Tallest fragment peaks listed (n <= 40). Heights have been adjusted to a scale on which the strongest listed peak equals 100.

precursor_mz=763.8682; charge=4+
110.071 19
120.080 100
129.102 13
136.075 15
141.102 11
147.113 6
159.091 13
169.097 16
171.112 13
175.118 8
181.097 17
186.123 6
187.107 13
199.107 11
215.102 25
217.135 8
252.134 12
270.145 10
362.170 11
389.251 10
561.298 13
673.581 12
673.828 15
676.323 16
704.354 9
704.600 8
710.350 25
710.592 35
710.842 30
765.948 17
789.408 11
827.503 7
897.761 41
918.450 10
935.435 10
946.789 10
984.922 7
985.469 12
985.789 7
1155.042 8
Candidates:
- VDFPTAIGMVVERDDGSTLMEIDGDK(+57.02)GK [40%]
Observed mass: 3051.444 Da
Fragment matches:
110.071 19 ?
120.080 100 imm(F)
129.102 13 y1-H2O
136.075 15 ?
141.102 11 ?
147.113 6 y1
159.091 13 ?
169.097 16 ?
171.112 13 int(IG)
175.118 8 ?
181.097 17 int(PT-H2O)
186.123 6 y2-H2O
187.107 13 a2
199.107 11 int(PT)
215.102 25 b2
217.135 8 ?
252.134 12 int(PTA-H2O)
270.145 10 int(PTA)
362.170 11 b3
389.251 10 y3
561.298 13 y5
673.581 12 y25(4+)
673.828 15 y25(4+) isotope
676.323 16 y6
704.354 9 ?
704.600 8 ?
710.350 25 y26(4+)
710.592 35 ?
710.842 30 ?
765.948 17 ?
789.408 11 y7
827.503 7 ?
897.761 41 y25(3+)
918.450 10 y8
935.435 10 ?
946.789 10 y26(3+)
984.922 7 ?
985.469 12 ?
985.789 7 ?
1155.042 8 y21(2+)

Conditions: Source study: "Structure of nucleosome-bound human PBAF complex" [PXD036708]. The analysed material came from Homo sapiens. PBAF (expressed in Expi293F cells) mixed 1:1 with acetylated nucleosome plus ADP-BeF3, cross-linked with DSS, acetone precipitated, reduced, alkylated, trypsin digested, C18 desalted; EASY-nLC, Q Exactive DDA, pLink2 analysis. Sample details: strain: Expi293F; material: purified recombinant PBAF complex bound to acetylated nucleosome; treatment: DSS cross-linking with ADP-BeF3. The digesting enzyme was trypsin. Instrument: Q Exactive, HCD.